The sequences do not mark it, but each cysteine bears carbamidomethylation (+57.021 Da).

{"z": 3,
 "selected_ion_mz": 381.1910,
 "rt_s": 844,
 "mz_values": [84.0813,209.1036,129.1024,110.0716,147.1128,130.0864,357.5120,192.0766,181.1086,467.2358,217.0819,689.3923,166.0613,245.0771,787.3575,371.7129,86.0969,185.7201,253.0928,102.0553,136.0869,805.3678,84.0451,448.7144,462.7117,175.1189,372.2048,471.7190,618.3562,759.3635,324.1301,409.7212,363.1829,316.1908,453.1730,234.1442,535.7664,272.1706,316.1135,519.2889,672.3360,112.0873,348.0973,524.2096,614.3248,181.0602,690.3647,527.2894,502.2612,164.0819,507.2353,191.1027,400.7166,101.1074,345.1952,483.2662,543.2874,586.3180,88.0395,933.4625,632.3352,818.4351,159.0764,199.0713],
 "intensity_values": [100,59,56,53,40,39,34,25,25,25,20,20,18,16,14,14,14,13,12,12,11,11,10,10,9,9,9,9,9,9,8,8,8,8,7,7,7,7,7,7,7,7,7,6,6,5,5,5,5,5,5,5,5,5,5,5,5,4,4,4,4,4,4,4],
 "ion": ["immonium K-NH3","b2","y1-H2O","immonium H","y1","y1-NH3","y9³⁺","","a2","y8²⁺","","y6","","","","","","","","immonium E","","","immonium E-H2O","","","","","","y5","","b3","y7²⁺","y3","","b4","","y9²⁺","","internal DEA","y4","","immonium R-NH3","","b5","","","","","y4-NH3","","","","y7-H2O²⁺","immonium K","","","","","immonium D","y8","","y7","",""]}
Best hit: AHDEAVRSEK (confidence 99%)
Mods: none
Chemical formula: C46H76N16O18
Mass error: -1.0 ppm
Backbone bonds with an ion: 8 of 9
Organism: Homo sapiens
Precursor neutral mass: 1140.551 Da

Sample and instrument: Sampled organism(s): Homo sapiens. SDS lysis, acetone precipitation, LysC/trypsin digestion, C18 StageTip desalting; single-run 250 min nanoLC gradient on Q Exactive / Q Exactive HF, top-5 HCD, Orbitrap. Sample conditions: material: high-grade serous ovarian tumour tissue; clinical group: high-grade serous ovarian cancer. Digestion of the proteins employed trypsin. The peptide ions were fragmented by HCD.